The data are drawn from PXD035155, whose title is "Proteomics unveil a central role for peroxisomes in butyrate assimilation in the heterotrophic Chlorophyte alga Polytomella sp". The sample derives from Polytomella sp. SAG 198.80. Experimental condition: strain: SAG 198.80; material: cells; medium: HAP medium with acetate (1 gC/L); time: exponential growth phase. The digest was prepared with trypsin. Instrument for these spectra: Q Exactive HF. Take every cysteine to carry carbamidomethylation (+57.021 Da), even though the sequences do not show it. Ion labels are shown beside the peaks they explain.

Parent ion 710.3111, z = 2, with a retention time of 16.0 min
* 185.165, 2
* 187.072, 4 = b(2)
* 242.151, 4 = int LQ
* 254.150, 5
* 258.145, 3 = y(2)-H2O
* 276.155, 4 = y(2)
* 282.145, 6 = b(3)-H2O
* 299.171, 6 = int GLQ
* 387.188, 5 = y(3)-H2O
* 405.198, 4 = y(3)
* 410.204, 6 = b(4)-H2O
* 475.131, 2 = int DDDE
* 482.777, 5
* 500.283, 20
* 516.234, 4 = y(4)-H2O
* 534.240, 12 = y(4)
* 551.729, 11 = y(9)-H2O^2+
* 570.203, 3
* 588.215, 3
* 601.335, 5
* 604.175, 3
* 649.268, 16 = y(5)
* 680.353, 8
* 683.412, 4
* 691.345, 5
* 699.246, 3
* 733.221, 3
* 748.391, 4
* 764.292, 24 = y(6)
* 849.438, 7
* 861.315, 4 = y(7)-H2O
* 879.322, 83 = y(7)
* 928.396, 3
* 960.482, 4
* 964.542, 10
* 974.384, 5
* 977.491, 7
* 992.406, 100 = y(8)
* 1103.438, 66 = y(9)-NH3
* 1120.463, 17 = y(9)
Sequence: EGLQLDDDEEEK [confident]
PTMs: none; Elemental formula: C57H90N14O28; Intensity explained: 78%; Bonds covered: 9 of 11; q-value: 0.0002; Order not fixed by the main ion series: E1-G2, E11-K12